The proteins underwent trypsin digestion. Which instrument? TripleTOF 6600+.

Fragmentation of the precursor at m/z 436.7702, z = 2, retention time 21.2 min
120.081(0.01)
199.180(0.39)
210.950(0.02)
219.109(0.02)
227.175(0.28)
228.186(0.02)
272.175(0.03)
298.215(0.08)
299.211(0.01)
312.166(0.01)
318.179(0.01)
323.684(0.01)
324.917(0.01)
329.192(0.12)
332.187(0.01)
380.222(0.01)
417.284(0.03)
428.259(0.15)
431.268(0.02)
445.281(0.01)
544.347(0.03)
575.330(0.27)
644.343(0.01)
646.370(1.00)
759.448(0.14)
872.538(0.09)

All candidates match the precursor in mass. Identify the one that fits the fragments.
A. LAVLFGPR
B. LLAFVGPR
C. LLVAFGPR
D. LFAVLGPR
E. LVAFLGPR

Chosen: B (LLAFVGPR). Series b and y, matched ions: 5 for A, 12 for B, 8 for C, 6 for D and 6 for E.

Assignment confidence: confident
Assigned peaks:
  272.175 y2
  329.192 y3
  428.259 y4
  575.330 y5
  646.370 y6
  323.684 y6(2+)
  759.448 y7
  380.222 y7(2+)
  227.175 b2
  298.215 b3
  445.281 b4
  544.347 b5
  312.166 y3-NH3
  199.180 a2
  417.284 a4
  872.538 parent
  318.179 internal AFV
  120.081 imm(F)